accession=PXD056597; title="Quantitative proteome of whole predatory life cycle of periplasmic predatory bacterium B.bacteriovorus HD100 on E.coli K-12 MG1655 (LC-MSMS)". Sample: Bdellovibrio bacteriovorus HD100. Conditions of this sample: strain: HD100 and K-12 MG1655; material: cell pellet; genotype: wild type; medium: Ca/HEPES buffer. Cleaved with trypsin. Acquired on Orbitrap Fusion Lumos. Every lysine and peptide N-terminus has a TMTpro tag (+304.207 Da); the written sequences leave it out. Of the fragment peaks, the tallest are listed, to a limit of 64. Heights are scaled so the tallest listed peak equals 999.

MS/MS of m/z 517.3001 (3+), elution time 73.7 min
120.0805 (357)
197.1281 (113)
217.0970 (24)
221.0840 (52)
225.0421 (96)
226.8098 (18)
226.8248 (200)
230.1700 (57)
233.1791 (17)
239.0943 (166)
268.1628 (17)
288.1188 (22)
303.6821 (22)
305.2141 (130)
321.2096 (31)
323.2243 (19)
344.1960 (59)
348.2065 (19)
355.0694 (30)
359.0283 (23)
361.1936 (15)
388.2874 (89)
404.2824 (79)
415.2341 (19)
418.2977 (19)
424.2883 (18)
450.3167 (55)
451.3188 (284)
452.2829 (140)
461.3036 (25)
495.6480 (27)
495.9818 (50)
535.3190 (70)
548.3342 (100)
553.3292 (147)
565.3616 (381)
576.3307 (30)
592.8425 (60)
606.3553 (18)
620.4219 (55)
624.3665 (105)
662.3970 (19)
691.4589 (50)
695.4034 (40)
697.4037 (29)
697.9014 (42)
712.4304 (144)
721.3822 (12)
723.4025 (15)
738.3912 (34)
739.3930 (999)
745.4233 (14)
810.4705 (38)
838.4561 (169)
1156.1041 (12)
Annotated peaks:
120.0805,imm. F
288.1188,int(TAD)
305.2141,tag ion
348.2065,y3-17^2
424.2883,a1
451.3188,y1
452.2829,b1
535.3190,b2-18
548.3342,y2-17
553.3292,b2
565.3616,y2
606.3553,b3-18
624.3665,b3
695.4034,y3-17
712.4304,y3
721.3822,b4-18
739.3930,b4
810.4705,a5
838.4561,b5
Call: FTADVFNK
ID confidence: 99%
Calculated monoisotopic mass: 1548.8797 Da; Intensity explained: 65%; Bonds covered: 7 of 7; From protein: Magnesium and cobalt transport protein (corA, Q6MP36); Position in protein: 177-184